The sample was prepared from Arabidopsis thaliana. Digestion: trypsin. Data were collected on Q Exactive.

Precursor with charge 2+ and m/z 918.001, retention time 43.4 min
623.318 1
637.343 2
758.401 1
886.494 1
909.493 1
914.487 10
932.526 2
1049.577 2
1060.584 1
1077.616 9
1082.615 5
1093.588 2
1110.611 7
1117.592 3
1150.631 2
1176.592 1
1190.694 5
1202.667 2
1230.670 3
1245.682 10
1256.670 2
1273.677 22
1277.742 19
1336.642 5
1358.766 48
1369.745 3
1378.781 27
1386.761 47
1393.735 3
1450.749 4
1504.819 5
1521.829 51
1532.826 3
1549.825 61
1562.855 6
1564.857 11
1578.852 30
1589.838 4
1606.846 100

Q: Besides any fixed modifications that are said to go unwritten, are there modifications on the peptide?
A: No, nothing to report.

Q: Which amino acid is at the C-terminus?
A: The residue is leucine or isoleucine (L/I).

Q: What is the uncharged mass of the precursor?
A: Applying (m/z − 1.00728) × 2 yields 1833.987 Da.

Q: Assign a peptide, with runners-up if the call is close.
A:
1. GVNWTSIRPVYIYGPL, very high, 99%

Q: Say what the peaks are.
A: 1606.846: b14 | 1549.825: b13 | 1521.829: a13 | 1358.766: a12 | 1386.761: b12 | 1578.852: a14 | 1378.781: y12 | 1273.677: b11 | 1277.742: y11 | 1564.857: y13 | 1245.682: a11 | 914.487: b8 | 1077.616: y9 | 1110.611: b10 | 1082.615: a10 | 1190.694: y10 | 1369.745: b12-NH3 | 637.343: b11++ | 1093.588: b10-NH3 | 1060.584: y9-NH3 | 886.494: a8 | 909.493: prec-NH3++

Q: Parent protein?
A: Chloroplast stem-loop binding protein of 41 kDa b, chloroplastic (CSP41B, Q9SA52), residues 201 to 216; the same sequence is also encoded elsewhere (other genes: 1).

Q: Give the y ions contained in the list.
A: y9, y10, y11, y12 and y13.

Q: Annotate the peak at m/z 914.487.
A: At m/z 914.487: b8, corresponding to the first 8 residues (GVNWTSIR), charge 1+.

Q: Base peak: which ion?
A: m/z: 1606.846 | Ion: b14 | Description: the first 14 residues (GVNWTSIRPVYIYG), charge 1+